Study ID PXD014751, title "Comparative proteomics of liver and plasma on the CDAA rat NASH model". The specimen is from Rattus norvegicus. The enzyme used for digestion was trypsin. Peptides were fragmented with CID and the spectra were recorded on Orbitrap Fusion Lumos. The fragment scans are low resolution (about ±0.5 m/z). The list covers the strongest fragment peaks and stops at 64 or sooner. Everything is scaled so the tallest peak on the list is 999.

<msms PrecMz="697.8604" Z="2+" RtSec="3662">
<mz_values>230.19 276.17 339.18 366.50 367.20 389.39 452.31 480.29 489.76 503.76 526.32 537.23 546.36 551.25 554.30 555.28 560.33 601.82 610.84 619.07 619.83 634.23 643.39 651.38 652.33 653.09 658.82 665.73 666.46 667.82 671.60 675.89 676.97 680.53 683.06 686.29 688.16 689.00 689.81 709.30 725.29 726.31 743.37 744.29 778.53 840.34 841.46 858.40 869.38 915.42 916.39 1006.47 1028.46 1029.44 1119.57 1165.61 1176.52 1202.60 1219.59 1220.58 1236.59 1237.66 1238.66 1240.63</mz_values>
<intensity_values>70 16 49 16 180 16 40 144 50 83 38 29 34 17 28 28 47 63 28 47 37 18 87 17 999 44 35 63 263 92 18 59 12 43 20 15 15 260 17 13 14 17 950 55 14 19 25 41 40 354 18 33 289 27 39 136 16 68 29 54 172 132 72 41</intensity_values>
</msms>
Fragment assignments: 276.17 y2, 526.32 y4, 743.37 y6, 858.40 y7, 915.42 y8, 1028.46 y9, 367.20 b1, 480.29 b2, 537.23 b3, 652.33 b4, 869.38 b6, 1006.47 b7, 503.76 b7(2+), 1119.57 b8, 1220.58 b9, 725.29 y6-H2O, 840.34 y7-H2O, 1202.60 b9-H2O, 339.18 a1, 452.31 a2, 689.00 precursor-H2O(2+), 744.29 y6 iso1, 916.39 y8 iso1, 1029.44 y9 iso1
First choice: [+229.1629]-HIGDGC[+57.0215]HLTR 0.99
Mods: a TMT 6/10/11-plex tag on the N-terminus and carbamidomethylation on C6 | Formula: C55[13C]4H96N19[15N]O17S | Calculated mass: 1393.7088 Da | Mass error: -1.8 ppm | Explained intensity: 66% | From protein: Thiol S-methyltransferase TMT1B (Tmt1b, Q562C4) | Position in protein: 197-206 | Taxon: Rattus norvegicus